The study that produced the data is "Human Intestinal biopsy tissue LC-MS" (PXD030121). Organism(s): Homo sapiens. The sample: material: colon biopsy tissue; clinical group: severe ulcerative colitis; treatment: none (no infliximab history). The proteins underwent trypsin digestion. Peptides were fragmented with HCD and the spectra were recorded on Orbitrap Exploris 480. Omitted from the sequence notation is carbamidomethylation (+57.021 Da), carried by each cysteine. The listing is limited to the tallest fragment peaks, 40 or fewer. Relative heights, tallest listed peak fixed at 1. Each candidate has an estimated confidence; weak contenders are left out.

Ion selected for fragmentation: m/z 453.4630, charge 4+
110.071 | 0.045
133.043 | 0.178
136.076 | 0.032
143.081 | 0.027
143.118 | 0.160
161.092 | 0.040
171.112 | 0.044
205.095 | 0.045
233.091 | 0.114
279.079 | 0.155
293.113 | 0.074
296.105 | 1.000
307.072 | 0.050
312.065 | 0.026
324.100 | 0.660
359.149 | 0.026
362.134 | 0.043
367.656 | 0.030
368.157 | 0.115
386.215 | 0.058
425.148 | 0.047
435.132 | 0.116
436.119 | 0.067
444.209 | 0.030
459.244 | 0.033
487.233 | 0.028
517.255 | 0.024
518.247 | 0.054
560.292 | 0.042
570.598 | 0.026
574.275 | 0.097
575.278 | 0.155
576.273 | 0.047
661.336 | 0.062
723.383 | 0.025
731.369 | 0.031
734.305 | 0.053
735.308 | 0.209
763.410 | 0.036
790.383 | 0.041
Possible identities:
* TSYHSSLGSTETTHFR | 0.90
PTMs: none
Elemental formula: C77H115N23O28
Calculated monoisotopic mass: 1809.8282 Da
Precursor mass error: -2.9 ppm
Matched intensity: 10%
Bond coverage: 7 of 15
Protein match: Mucin-12 (MUC12, Q9UKN1)
Protein's organism: Homo sapiens
Precursor neutral mass: 1809.823 Da
Termini: one end was not made by the enzyme
Order taken from the database: S2-Y3, H4-L7, G8-T10, H14-R16
Ions assigned: 110.071 is imm(H) | 136.076 is imm(Y) | 161.092 is a2+ | 459.244 is y3+ | 487.233 is y13+++ | 518.247 is y9++ | 560.292 is y4+ | 570.598 is y15+++ | 661.336 is y5+ | 790.383 is y6+